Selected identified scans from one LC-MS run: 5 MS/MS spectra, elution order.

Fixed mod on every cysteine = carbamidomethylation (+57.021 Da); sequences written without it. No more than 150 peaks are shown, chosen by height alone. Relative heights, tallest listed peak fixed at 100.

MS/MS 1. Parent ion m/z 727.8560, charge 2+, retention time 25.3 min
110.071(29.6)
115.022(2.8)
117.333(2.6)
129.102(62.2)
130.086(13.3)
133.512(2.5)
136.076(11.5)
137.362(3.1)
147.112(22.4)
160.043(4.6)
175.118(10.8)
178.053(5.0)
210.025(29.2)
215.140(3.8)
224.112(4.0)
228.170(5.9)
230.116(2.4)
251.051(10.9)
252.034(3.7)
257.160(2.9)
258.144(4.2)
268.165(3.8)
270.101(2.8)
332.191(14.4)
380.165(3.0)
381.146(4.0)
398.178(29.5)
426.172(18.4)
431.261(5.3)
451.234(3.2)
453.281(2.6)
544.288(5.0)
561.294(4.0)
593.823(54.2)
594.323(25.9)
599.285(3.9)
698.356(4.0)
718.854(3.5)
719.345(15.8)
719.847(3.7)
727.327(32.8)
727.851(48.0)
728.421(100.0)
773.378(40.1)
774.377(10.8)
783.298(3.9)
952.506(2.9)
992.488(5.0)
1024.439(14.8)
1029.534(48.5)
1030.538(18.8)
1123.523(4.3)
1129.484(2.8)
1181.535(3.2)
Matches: {"SSNHPEMIQVGQK": "very likely"}
Modifications: none | Calculated monoisotopic mass: 1453.6984 Da | Share of listed intensity explained: 48% | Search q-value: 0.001
Fragment annotation: 147.112 is y1 +K; 332.191 is y3 +GQ; 431.261 is y4 +V; 1029.534 is y9; 426.172 is b4; 783.298 is b7 +PEM; 1024.439 is b9 +IQ; 1123.523 is b10 +V; 129.102 is y1-H2O; 130.086 is y1-NH3; 257.160 is y2-H2O; 258.144 is y2-NH3; 398.178 is a4; 718.854 is prec-H2O^2; 719.345 is prec-NH3^2; 727.851 is prec^2; 599.285 is internal-PEMIQ; 698.356 is internal-PEMIQV; 110.071 is imm. H; 719.847 is prec-NH3^2 13C; 1030.538 is y9 13C

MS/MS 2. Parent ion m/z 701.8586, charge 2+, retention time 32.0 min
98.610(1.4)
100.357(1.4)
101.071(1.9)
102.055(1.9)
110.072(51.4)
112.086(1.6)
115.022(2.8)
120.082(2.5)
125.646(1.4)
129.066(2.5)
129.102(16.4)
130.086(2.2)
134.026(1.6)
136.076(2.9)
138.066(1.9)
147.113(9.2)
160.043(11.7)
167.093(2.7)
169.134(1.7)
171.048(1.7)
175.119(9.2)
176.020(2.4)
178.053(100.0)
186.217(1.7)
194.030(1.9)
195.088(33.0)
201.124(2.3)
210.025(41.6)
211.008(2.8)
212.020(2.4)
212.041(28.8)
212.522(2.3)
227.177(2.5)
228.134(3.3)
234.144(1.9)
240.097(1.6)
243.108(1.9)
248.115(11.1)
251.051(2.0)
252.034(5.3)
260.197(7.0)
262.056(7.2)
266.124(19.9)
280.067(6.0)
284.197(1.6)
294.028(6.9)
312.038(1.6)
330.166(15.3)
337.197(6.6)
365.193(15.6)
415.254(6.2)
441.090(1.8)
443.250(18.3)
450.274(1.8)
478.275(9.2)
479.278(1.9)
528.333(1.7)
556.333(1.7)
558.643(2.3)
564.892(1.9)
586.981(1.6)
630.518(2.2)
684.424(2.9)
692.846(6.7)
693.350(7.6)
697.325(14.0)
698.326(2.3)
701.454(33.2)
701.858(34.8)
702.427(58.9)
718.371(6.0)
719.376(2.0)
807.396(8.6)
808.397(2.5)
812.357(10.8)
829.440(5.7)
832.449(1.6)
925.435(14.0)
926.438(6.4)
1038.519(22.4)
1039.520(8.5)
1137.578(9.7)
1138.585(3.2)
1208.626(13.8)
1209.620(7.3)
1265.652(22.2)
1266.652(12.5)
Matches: {"HGAVLIDNSSAYR": "near certain"}
Modifications: none | Calculated monoisotopic mass: 1401.7001 Da | Share of listed intensity explained: 45% | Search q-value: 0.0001
Fragment annotation: 175.119 is y1 +R; 697.325 is y6; 812.357 is y7 +D; 925.435 is y8 +I; 1038.519 is y9 +L; 1137.578 is y10 +V; 1208.626 is y11 +A; 1265.652 is y12 +G; 195.088 is b2 +HG; 266.124 is b3 +A; 365.193 is b4 +V; 478.275 is b5 +L; 248.115 is b3-H2O; 167.093 is a2; 337.197 is a4; 692.846 is prec-H2O^2; 693.350 is prec-NH3^2; 701.858 is prec^2; 101.071 is internal-GA-CO; 129.066 is internal-GA; 227.177 is internal-LI; 228.134 is internal-GAV; 284.197 is internal-AVL; 110.072 is imm. H; 112.086 is imm. R-NH3; 136.076 is imm. Y; 479.278 is b5 13C; 698.326 is y6 13C; 926.438 is y8 13C; 1039.520 is y9 13C; 1138.585 is y10 13C; 1209.620 is y11 13C; 1266.652 is y12 13C

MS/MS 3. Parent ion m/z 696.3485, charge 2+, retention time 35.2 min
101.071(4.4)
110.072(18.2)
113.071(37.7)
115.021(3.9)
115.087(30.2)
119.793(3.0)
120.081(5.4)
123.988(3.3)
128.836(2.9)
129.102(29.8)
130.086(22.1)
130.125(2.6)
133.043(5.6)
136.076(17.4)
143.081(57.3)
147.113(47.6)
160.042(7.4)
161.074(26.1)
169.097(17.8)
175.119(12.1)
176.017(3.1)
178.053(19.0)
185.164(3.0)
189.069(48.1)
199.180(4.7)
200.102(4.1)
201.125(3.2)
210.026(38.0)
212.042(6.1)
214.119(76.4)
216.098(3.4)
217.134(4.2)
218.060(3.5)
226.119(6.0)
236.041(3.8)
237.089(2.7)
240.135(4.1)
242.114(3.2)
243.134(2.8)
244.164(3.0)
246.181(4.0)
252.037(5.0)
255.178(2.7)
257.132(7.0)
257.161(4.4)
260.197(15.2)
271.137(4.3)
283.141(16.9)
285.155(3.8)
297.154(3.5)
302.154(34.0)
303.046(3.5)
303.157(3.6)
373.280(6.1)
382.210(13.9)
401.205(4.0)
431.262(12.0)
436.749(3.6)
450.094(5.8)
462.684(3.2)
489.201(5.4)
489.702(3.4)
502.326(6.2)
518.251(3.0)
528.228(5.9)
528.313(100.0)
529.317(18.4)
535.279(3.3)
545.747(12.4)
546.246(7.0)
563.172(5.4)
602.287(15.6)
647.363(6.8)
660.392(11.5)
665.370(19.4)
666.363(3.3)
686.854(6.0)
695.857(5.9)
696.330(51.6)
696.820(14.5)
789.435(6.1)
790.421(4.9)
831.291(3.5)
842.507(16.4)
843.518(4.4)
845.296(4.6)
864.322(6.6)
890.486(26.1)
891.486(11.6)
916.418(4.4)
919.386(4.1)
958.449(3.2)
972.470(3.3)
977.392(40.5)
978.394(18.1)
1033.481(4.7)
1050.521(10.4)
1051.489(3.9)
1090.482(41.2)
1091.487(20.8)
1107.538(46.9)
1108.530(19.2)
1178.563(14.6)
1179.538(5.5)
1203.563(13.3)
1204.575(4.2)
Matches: {"AAAAGCTESAEILK": "near certain"}
Modifications: only the fixed ones | Calculated monoisotopic mass: 1390.6762 Da | Share of listed intensity explained: 32% | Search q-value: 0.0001
Fragment annotation: 147.113 is y1 +K; 260.197 is y2 +L; 373.280 is y3 +I; 502.326 is y4 +E; 660.392 is y6 +SA; 789.435 is y7 +E; 890.486 is y8 +T; 1050.521 is y9 +C; 1107.538 is y10 +G; 1178.563 is y11 +A; 143.081 is b2 +AA; 214.119 is b3 +A; 285.155 is b4 +A; 129.102 is y1-H2O; 130.086 is y1-NH3; 1033.481 is y9-NH3; 115.087 is a2; 257.161 is a4; 200.102 is internal-AAG; 401.205 is internal-SAEI; 133.043 is imm. C(cam); 891.486 is y8 13C

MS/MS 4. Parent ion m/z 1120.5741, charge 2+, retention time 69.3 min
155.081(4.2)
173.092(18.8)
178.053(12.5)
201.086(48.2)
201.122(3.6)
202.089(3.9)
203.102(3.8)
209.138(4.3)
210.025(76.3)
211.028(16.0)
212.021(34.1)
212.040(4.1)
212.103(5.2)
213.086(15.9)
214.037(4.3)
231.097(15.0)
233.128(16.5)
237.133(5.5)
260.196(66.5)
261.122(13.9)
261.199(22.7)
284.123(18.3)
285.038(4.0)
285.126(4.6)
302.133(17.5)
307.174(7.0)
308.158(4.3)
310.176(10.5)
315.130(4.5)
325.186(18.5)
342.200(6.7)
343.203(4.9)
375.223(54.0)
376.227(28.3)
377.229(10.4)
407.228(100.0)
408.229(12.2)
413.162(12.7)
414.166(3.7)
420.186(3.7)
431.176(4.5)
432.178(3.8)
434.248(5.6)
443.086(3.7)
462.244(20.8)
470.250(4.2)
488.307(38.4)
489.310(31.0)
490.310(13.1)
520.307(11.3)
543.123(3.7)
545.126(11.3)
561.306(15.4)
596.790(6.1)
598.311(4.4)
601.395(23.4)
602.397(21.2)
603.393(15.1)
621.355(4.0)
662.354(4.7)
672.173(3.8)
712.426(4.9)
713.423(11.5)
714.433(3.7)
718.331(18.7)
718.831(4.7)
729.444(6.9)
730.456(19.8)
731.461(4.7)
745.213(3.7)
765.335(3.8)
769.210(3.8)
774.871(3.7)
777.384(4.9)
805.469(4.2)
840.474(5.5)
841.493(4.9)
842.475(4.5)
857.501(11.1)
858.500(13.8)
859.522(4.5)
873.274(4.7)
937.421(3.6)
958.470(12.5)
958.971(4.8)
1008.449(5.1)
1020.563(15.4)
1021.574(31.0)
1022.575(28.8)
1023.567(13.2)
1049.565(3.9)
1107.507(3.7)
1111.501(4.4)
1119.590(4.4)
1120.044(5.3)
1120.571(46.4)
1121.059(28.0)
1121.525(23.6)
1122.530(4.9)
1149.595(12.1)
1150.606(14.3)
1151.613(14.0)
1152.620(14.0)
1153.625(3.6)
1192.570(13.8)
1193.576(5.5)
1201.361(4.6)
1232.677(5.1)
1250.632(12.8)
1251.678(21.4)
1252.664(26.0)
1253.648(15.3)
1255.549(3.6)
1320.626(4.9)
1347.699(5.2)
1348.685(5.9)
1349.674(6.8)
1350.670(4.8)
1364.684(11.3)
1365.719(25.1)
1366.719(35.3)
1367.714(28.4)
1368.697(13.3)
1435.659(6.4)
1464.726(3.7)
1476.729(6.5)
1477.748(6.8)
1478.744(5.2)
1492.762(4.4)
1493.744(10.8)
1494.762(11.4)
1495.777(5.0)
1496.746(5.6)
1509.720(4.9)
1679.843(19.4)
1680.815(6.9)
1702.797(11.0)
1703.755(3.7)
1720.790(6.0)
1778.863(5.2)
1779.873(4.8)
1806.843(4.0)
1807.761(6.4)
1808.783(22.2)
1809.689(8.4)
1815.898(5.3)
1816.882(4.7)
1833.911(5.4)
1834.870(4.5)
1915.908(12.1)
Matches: {"NPIHVTDCALAGADIATIPYK": "near certain"}
Modifications: only the fixed ones | Calculated monoisotopic mass: 2239.1307 Da | Share of listed intensity explained: 23% | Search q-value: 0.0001
Fragment annotation: 310.176 is y2 +YK; 407.228 is y3 +P; 520.307 is y4 +I; 621.355 is y5 +T; 805.469 is y7 +IA; 1232.677 is y12; 1679.843 is y16; 1778.863 is y17 +V; 958.470 is y18^2 +H; 212.103 is b2 +NP; 325.186 is b3 +I; 462.244 is b4 +H; 561.306 is b5 +V; 662.354 is b6 +T; 777.384 is b7 +D; 937.421 is b8 +C; 1008.449 is b9 +A; 1192.570 is b11 +LA; 596.790 is b11^2; 1320.626 is b13 +GA; 1435.659 is b14 +D; 718.331 is b14^2; 774.871 is b15^2 +I; 1720.790 is b17 +AT; 1833.911 is b18 +I; 307.174 is b3-H2O; 308.158 is b3-NH3; 1702.797 is b17-H2O; 1815.898 is b18-H2O; 434.248 is a4; 1120.571 is prec^2; 315.130 is internal-AGAD; 408.229 is y3 13C; 718.831 is b14^2 13C; 958.971 is y18^2 13C; 1193.576 is b11 13C; 1779.873 is y17 13C

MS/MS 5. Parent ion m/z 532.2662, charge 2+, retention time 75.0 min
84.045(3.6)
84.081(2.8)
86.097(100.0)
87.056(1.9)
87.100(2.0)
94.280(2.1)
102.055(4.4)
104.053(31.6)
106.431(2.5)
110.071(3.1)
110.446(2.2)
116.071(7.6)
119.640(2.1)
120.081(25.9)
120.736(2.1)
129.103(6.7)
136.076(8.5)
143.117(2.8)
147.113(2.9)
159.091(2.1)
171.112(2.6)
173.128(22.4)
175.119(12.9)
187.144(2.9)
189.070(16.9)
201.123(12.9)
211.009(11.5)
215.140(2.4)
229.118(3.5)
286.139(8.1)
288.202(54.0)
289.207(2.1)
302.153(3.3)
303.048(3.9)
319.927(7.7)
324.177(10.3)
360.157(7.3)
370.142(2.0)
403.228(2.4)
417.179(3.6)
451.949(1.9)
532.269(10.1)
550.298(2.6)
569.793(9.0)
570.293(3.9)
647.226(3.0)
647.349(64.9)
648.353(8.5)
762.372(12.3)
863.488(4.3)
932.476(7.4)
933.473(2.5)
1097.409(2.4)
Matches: {"MGIDPFDIR": "near certain"}
Modifications: none | Calculated monoisotopic mass: 1062.5168 Da | Share of listed intensity explained: 74% | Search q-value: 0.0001
Fragment annotation: 175.119 is y1 +R; 288.202 is y2 +I; 403.228 is y3 +D; 550.298 is y4 +F; 647.349 is y5 +P; 324.177 is y5^2; 762.372 is y6 +D; 932.476 is y8 +GI; 189.070 is b2 +MG; 302.153 is b3 +I; 417.179 is b4 +D; 143.117 is internal-GI-CO; 171.112 is internal-GI; 201.123 is internal-ID-CO; 229.118 is internal-ID; 286.139 is internal-GID; 360.157 is internal-DPF; 86.097 is imm. L/I; 104.053 is imm. M; 120.081 is imm. F; 87.100 is imm. L/I 13C; 289.207 is y2 13C; 648.353 is y5 13C; 933.473 is y8 13C

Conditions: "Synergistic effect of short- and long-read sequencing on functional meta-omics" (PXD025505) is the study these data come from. The study compares short-read, long-read and hybrid metagenomic assemblies for gene and protein prediction. For one human fecal sample from a healthy volunteer, metatranscriptomic and metaproteomic data were used to check the metagenome-based protein predictions. The single metaproteomic run is searched against the predicted protein databases. Recorded for this sample: organism: human gut metagenome; material: feces; clinical group: healthy; extract: protein fraction from sequential DNA/RNA/protein extraction, in-gel tryptic digest. Proteins were cut into peptides with trypsin. The spectra were recorded on Q Exactive HF.